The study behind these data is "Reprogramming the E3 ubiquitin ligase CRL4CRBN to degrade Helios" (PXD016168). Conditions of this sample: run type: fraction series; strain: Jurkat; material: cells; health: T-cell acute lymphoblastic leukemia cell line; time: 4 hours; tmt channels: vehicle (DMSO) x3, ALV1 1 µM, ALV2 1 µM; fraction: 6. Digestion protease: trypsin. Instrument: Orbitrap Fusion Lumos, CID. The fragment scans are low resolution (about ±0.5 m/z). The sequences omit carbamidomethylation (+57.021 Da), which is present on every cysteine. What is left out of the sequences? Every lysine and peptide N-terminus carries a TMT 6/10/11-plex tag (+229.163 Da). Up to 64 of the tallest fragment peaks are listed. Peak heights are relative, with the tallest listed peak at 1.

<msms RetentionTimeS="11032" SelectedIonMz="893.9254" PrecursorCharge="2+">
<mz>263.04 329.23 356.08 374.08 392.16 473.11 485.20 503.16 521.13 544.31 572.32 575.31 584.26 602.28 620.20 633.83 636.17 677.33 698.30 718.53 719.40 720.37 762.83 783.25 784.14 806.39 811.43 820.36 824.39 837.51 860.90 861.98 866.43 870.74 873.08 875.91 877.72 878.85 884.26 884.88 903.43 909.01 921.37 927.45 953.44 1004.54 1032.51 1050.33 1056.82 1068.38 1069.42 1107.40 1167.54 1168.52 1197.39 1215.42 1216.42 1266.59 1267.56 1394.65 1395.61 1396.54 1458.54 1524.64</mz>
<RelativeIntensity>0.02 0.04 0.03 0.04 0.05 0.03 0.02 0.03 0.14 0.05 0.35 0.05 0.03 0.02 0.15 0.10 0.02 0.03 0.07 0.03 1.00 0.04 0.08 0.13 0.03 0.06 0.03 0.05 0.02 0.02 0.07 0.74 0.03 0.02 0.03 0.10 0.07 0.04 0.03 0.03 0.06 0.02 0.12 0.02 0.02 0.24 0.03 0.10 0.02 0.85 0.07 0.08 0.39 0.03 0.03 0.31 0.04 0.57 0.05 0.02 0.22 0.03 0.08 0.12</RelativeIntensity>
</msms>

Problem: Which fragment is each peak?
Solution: [(263.04, "y2+"), (392.16, "y3+"), (521.13, "y4+"), (620.20, "y5+"), (783.25, "y6+"), (884.26, "y7+"), (1068.38, "y9+"), (1215.42, "y10+"), (1458.54, "y12+"), (329.23, "b1+"), (572.32, "b3+"), (719.40, "b4+"), (903.43, "b6+"), (1004.54, "b7+"), (1167.54, "b8+"), (1266.59, "b9+"), (1395.61, "b10+"), (1524.64, "b11+"), (374.08, "y3-H2O+"), (503.16, "y4-H2O+"), (866.43, "y7-H2O+"), (953.44, "y8-H2O+"), (1050.33, "y9-H2O+"), (1197.39, "y10-H2O+"), (544.31, "a3+"), (884.88, "parent-H2O++"), (720.37, "b4+ M+1"), (784.14, "y6+ M+1"), (1069.42, "y9+ M+1"), (1168.52, "b8+ M+1"), (1216.42, "y10+ M+1"), (1267.56, "b9+ M+1"), (1396.54, "b10+ M+1")]

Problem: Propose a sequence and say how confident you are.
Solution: VGWFPSTYVEEDE (confidence 0.99)

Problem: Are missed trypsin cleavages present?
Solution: No, none.